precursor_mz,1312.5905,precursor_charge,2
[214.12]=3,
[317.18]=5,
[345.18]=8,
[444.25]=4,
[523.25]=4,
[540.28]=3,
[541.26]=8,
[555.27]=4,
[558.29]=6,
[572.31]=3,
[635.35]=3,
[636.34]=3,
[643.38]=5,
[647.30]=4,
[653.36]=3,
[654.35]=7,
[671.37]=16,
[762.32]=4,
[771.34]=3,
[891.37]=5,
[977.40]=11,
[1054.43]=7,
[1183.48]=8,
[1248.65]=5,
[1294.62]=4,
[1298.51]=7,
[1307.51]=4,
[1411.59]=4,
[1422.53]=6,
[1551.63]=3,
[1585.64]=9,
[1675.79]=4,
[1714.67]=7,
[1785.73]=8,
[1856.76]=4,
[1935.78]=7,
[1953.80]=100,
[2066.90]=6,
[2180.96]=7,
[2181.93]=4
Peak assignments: 647.30 [y6], 762.32 [y7], 891.37 [y8], 1054.43 [y9], 1183.48 [y10], 1298.51 [y11], 1411.59 [y12], 1585.64 [y13], 1714.67 [y14], 1785.73 [y15], 1856.76 [y16], 1953.80 [y17], 977.40 [y17^2], 2066.90 [y18], 2180.96 [y19], 345.18 [b4], 444.25 [b5], 558.29 [b6], 671.37 [b7], 1935.78 [y17-H2O], 540.28 [b6-H2O], 541.26 [b6-NH3], 653.36 [b7-H2O], 654.35 [b7-NH3], 317.18 [a4], 643.38 [a7], 214.12 [VN internal]
Putative peptide: STGVVNIPAAEC(+71.04)LDEYEDDEAGQK
Confidence: very strong
Close rivals: none found
PTMs: propionamide on C12
Calculated mass: 2623.1596 Da
Error: +2.6 ppm
Share of listed intensity explained: 84%
Bonds covered: 15 of 23
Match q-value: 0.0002
From protein: PRKC apoptosis WT1 regulator protein (PAWR, Q96IZ0)
Protein positions: 162-185
Order taken from the database: S1-V4, D19-K24

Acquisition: Source organism: Homo sapiens. Recorded for this sample: material: anti-Flag immunoprecipitate from whole-cell lysate; extract: Flag affinity pull-down, SDS-PAGE gel bands. Digestion was done with trypsin. The fragmentation method was HCD, and the measurements were made on Q Exactive HF.